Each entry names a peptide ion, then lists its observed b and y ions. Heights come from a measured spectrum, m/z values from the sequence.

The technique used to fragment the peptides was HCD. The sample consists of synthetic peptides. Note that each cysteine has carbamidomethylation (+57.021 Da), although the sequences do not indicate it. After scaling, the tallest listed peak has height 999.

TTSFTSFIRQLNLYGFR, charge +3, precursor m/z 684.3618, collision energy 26
924.991		999 [y15++]
807.941		348 [y13++]
881.475		252 [y14++]
203.103		230 [b2]
757.417		215 [y12++]
882.483		103 [y7]
713.901		72 [y11++]
769.399		58 [y6]
640.367		56 [y10++]
975.515		49 [y16++]
583.825		48 [y9++]
542.272		40 [y4]
655.356		29 [y5]
379.209		18 [y3]
290.135		12 [b3]
585.301		12 [b10++]
1010.542		10 [y8]
698.865		10 [b12++]
538.251		10 [b5]
437.203		9 [b4]

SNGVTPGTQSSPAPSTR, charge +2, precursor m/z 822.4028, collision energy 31
1185.586		999 [y12]
593.297		364 [y12++]
1286.634		257 [y13]
259.104		219 [b3]
628.341		193 [y6]
643.820		167 [y13++]
802.405		144 [y8]
460.251		127 [y4]
1088.533		99 [y11]
715.373		86 [y7]
930.464		84 [y9]
202.082		75 [b2]
459.220		66 [b5]
358.172		60 [b4]
1031.512		45 [y10]
175.119		16 [y1]
1442.723		14 [y15]
531.289		13 [y5]
363.199		10 [y3]
1385.702		10 [y14]
276.167		8 [y2]
613.294		5 [b7]
842.400		5 [b9]
714.342		4 [b8]
929.432		3 [b10]
1016.464		3 [b11]
465.736		3 [y9++]
516.259		2 [y10++]
556.273		2 [b6]

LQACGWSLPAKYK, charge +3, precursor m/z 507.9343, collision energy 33
606.361		999 [y5]
806.477		290 [y7]
303.684		283 [y5++]
242.150		215 [b2]
1049.578		155 [y9]
310.176		143 [y2]
147.113		123 [y1]
509.308		115 [y4]
640.826		114 [y11++]
719.445		105 [y6]
438.271		96 [y3]
605.308		95 [y10++]
704.856		63 [y12++]
803.350		59 [b7]
313.187		50 [b3]
992.556		48 [y8]
525.293		35 [y9++]
530.239		17 [b5]
1209.609		16 [y10]
473.218		13 [b4]
716.318		12 [b6]

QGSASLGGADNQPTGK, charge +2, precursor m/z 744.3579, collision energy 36
402.235		999 [y4]
944.443		538 [y10]
204.134		206 [y2]
644.336		157 [y6]
186.087		153 [b2]
887.422		135 [y9]
273.119		128 [b3]
1057.527		116 [y11]
305.182		102 [y3]
1144.559		90 [y12]
759.363		83 [y7]
830.400		61 [y8]
344.156		39 [b4]
530.293		37 [y5]
147.113		33 [y1]
1215.596		30 [y13]
1302.628		19 [y14]
431.188		9 [b5]
958.422		7 [b11]

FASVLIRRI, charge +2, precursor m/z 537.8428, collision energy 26
472.295		999 [b8++]
219.113		831 [b2]
306.145		356 [b3]
288.203		281 [y2]
428.790		252 [y7++]
787.482		186 [b7]
405.213		160 [b4]
464.309		151 [y8++]

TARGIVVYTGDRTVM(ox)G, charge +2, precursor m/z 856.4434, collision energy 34
329.193		999 [b3]
1133.595		889 [b11]
645.352		519 [b12++]
697.436		493 [b7]
579.292		443 [y5]
223.075		370 [y2]
173.092		363 [b2]
860.499		349 [b8]
499.299		277 [b5]
745.410		230 [b14++]

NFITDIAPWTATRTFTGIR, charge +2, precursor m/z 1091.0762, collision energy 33
795.941		999 [y14++]
175.119		264 [y1]
262.119		208 [b2]
375.203		182 [b3]
703.881		173 [y12++]
739.399		135 [y13++]
704.361		109 [b6]
591.277		97 [b5]
853.455		70 [y15++]
1406.754		55 [y12]

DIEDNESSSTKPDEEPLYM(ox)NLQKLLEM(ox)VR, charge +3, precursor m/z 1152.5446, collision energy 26
1125.561		999 [y18++]
890.478		417 [y14++]
716.273		374 [b6]
776.433		310 [y6]
663.349		254 [y5]
1032.587		223 [y8]
904.528		201 [y7]
785.410		190 [y12++]
550.265		185 [y4]
229.118		164 [b2]
1019.521		157 [y16++]
175.119		154 [y1]
421.223		138 [y3]
1676.677		137 [b15]
1418.592		135 [b13]
1370.680		134 [y23++]
803.305		129 [b7]
1206.512		118 [b11]
703.878		108 [y11++]
358.161		105 [b3]
1189.608		105 [y19++]
1259.714		101 [y10]
1327.164		95 [y22++]
955.000		93 [y15++]
630.361		92 [y10++]
1283.648		90 [y21++]
1145.671		75 [y9]
1240.132		73 [y20++]
473.188		69 [b4]
587.231		62 [b5]
573.339		58 [y9++]
1547.634		55 [b14]
1569.813		55 [y12]
1406.749		49 [y11]
1549.736		43 [y26++]
274.187		39 [y2]
1078.417		34 [b10]

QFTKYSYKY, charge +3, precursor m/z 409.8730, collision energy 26
560.271		999 [y4]
476.742		958 [y7++]
723.335		675 [y5]
523.769		672 [b8++]
426.219		562 [y6++]
473.239		559 [y3]
310.176		494 [y2]
182.081		467 [y1]
550.277		272 [y8++]
362.171		253 [y5++]
280.639		96 [y4++]
851.430		78 [y6]
377.182		37 [b3]

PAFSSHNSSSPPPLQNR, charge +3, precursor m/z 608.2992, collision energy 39
627.357		999 [y5]
724.410		951 [y6]
169.097		662 [b2]
821.463		544 [y7]
362.709		538 [y6++]
175.119		475 [y1]
314.182		242 [y5++]
908.495		192 [y8]
411.235		171 [y7++]
1082.559		131 [y10]
417.220		125 [y3]
995.527		120 [y9]
414.685		116 [b8++]
530.305		110 [y4]
741.331		100 [b7]
498.267		99 [y9++]
314.148		89 [b6++]
316.166		71 [b3]
371.169		69 [b7++]

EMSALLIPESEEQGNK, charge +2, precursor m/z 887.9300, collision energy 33
1017.448		999 [y9]
1130.532		190 [y10]
532.244		180 [b5]
147.113		148 [y1]
446.236		125 [y4]
645.328		119 [b6]
1243.616		118 [y11]
575.278		115 [y5]
791.353		82 [y7]
318.177		76 [y3]
419.159		69 [b4]
261.090		53 [b2]
261.156		51 [y2]

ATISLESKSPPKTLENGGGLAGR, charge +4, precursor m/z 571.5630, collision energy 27
704.387		999 [y21+++]
666.692		609 [y20+++]
173.092		420 [b2]
303.178		384 [y3]
683.875		182 [y14++]
661.025		148 [b20+++]
738.069		147 [y22+++]
727.392		144 [y15++]
473.283		142 [y5]
587.326		127 [y7]
530.305		123 [y6]
637.681		102 [y19+++]
635.349		89 [y13++]
701.369		80 [y8]
232.140		73 [y2]
416.262		69 [y4]
791.938		43 [b15++]
556.972		42 [y17+++]
208.634		40 [y4++]
899.476		39 [y18++]
917.494		38 [b9]
834.955		37 [y17++]
830.411		35 [y9]
934.492		34 [b19++]
702.367		33 [b7]
599.987		32 [y18+++]
373.208		30 [b4]
566.309		29 [b16+++]
791.439		28 [y16++]
848.959		24 [b16++]
175.119		24 [y1]
456.253		24 [y14+++]
528.294		23 [b15+++]
237.145		19 [y5++]
294.167		19 [y7++]
1044.543		18 [y11]
265.656		18 [y6++]
615.335		17 [b6]
351.188		17 [y8++]
999.534		14 [y20++]
943.496		13 [y10]
286.176		11 [b3]
527.962		10 [y16+++]
459.251		10 [b9++]
556.303		9 [b11++]
486.292		9 [b5]
623.330		8 [b19+++]
415.735		7 [b8++]
507.777		7 [b10++]
152.092		5 [y3++]

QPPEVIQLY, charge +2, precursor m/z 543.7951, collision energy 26
182.081		999 [y1]
295.165		451 [y2]
664.366		147 [b6]
551.282		105 [b5]
423.224		60 [y3]
536.308		50 [y4]
861.472		23 [y7]

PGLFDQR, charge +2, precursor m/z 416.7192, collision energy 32
735.378		999 [y6]
303.178		994 [y2]
155.081		727 [b2]
565.273		386 [y4]
175.119		355 [y1]
678.357		259 [y5]
268.166		182 [b3]
418.204		101 [y3]
530.261		88 [b5]
283.140		22 [y4++]
415.234		21 [b4]